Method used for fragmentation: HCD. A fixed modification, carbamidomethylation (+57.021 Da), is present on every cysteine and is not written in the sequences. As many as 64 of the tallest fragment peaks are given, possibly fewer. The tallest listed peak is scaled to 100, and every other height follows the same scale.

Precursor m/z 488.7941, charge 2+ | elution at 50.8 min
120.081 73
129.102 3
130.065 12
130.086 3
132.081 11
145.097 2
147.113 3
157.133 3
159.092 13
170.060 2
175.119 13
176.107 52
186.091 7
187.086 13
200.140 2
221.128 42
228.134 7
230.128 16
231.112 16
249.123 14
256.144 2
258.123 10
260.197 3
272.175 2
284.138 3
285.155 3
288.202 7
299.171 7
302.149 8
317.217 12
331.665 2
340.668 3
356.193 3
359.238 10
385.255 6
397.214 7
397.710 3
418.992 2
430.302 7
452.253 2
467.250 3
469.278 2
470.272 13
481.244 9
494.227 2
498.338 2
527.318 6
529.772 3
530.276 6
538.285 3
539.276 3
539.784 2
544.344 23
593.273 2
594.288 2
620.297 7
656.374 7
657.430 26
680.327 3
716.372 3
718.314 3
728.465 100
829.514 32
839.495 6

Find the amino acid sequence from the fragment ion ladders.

Precursor (2+) at m/z 488.7941: neutral mass 975.574 Da.

y series | from C-terminus | start H2O + H+ (19.018):
y1 147.113: +128.095 = K
y2 260.197: +113.084 = L/I
y3 317.217: +57.020 = G
y4 430.302: +113.085 = L/I
y5 544.344: +114.042 = N
y6 657.430: +113.086 = L/I
y7 728.465: +71.035 = A
y8 829.514: +101.049 = T
MH+ minus the last y ion: 147.07 = F

FTAINLGLK, calculated mass 975.575 Da, is the peptide that was matched. The mass differences alone cannot distinguish L from I.

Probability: 99%
Marked peaks:
| m/z | ion |
|---|---|
| 120.081 | Imm-F |
| 129.102 | y1-H2O |
| 130.086 | y1-NH3 |
| 147.113 | y1 |
| 200.140 | int IN-CO |
| 221.128 | a2 |
| 228.134 | int IN |
| 231.112 | b2-H2O |
| 249.123 | b2 |
| 260.197 | y2 |
| 285.155 | int NLG |
| 299.171 | int AIN |
| 302.149 | b3-H2O |
| 317.217 | y3 |
| 430.302 | y4 |
| 527.318 | y5-NH3 |
| 544.344 | y5 |
| 657.430 | y6 |
| 728.465 | y7 |
| 829.514 | y8 |